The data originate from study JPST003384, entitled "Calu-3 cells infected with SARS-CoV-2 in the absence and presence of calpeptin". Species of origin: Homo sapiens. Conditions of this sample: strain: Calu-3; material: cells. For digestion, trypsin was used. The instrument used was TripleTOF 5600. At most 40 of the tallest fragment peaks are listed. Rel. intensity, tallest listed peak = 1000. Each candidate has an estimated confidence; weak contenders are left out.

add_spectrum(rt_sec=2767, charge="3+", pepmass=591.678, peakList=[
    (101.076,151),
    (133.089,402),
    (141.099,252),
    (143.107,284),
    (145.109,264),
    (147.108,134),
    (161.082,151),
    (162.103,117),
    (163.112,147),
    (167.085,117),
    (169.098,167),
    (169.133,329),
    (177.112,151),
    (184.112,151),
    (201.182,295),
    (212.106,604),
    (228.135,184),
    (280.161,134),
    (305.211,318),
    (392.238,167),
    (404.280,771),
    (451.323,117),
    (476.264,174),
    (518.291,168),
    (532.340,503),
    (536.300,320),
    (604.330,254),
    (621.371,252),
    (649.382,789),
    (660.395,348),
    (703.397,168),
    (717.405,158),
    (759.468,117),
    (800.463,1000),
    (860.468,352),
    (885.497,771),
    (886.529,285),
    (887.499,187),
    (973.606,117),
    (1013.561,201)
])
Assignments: y7 800.46, b4 649.38, b6 860.47, b3 536.30, tag ion 305.21, y5 604.33, b3-H2O 518.29, y6 703.40, b1 392.24
Match: [iTRAQ8plex]-SSGLPNIPVQTISR (confidence 0.99)
Mods: an iTRAQ 8-plex tag on the N-terminus; Chemical formula: C70[13C]7H133N22[15N]O24; Explained intensity: 31%; Bonds covered: 7 of 13; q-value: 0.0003; Residues the ladder does not order: S2-G3, P5-N6, Q10-R14